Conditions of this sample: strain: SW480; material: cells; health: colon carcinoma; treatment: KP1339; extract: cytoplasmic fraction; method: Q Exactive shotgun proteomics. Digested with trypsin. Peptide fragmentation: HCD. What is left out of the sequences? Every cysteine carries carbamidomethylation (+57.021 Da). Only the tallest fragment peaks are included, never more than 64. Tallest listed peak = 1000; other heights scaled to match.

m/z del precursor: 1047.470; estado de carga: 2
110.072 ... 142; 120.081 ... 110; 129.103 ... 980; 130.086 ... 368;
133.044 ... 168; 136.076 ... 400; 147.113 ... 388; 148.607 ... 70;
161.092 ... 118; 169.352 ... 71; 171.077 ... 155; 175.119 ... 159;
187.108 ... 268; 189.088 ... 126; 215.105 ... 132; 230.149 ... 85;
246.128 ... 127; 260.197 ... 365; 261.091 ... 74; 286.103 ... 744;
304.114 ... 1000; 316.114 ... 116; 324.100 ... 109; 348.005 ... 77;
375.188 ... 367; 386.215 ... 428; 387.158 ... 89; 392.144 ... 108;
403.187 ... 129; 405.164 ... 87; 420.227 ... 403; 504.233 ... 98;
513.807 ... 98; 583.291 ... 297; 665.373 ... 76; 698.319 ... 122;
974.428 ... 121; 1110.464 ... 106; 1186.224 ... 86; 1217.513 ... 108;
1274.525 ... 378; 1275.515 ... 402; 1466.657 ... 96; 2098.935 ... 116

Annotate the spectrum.
- y1 +K, 147.113
- y2 +L, 260.197
- y3 +C, 420.227
- y4 +Y, 583.291
- y5 +D, 698.319
- y7 +FE, 974.428
- y9 +NE, 1217.513
- y10 +G, 1274.525
- b2 +TS, 189.088
- b3 +D, 304.114
- b4 +V, 403.187
- b5 +T, 504.233
- y1-H2O, 129.103
- y1-NH3, 130.086
- b2-H2O, 171.077
- b3-H2O, 286.103
- a2, 161.092
- a4, 375.188
- int DV-CO, 187.108
- int DV, 215.105
- int TK, 230.149
- int YC, 324.100
- int FED, 392.144
- imm(F), 120.081
- imm(C(cam)), 133.044
- imm(Y), 136.076

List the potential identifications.
TSDVTSTKGNEFEDYCLK [99%]

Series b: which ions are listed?
b2, b3, b4 and b5.

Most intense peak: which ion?
m/z 304.114 corresponds to b3, i.e. the first 3 residues (TSD), charge 1+.